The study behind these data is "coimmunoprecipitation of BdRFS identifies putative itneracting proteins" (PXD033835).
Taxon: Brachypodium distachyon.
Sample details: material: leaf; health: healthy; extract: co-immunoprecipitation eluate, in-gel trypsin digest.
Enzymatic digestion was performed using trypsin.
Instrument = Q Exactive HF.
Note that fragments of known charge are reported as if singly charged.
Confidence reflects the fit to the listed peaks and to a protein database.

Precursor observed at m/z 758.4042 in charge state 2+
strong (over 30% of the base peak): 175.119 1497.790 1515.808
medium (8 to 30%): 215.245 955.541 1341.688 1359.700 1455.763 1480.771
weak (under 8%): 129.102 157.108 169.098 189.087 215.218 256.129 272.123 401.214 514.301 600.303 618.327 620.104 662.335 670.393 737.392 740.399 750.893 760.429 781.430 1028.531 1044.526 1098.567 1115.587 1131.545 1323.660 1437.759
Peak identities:
y1 +R	175.12
y3 +PE	401.21
y4 +I	514.30
y5 +R	670.39
y7 +RE	955.54
b9	1115.59
b11 +PE	1341.69
y1-H2O	157.11
y6-H2O	781.43
b9-NH3	1098.57
b11-H2O	1323.66
b11-H2O++	662.34
parent	1515.81
Candidate: IANFDRERIPER (high, 90%)
Monoisotopic mass: 1514.7954 Da
Explained intensity: 47%
Cleavages seen: 5 of 11
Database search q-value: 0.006
Source protein: Catalase (LOC100826491, I1HA44)
Protein positions: 51-62
Residues the ladder does not order: I1-D5, R6-E7, P10-E11